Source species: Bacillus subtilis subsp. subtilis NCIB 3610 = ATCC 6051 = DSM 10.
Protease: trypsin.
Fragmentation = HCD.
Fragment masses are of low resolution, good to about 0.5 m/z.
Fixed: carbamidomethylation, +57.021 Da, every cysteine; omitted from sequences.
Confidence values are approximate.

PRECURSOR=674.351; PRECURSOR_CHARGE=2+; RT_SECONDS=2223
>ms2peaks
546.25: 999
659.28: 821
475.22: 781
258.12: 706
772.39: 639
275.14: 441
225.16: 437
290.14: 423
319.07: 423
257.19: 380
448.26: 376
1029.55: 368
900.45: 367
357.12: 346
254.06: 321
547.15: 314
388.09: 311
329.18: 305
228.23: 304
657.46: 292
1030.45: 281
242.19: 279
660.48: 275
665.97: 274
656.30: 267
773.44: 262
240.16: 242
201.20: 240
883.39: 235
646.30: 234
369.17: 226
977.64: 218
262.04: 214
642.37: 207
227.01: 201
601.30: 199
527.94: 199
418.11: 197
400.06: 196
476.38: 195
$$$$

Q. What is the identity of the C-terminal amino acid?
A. The residue is lysine (K).

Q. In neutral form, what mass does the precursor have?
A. Computed: 1346.687 Da. Method: (m/z − 1.00728) × 2.

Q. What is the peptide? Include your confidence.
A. TGCEQLLASIQK
Assignment confidence: confident

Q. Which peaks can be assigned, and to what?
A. y2-18 = 257.19, y2-17 = 258.12, y2 = 275.14, b3 = 319.07, y3 = 388.09, y4 = 475.22, y4 isotope = 476.38, y5 = 546.25, y5 isotope = 547.15, y6-17 = 642.37, y6 = 659.28, y7 = 772.39, y7 isotope = 773.44, y8-17 = 883.39, y8 = 900.45, y9 = 1029.55, y9 isotope = 1030.45

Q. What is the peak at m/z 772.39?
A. m/z 772.39 is labelled y7, which refers to the last 7 residues (LLASIQK), charge 1+.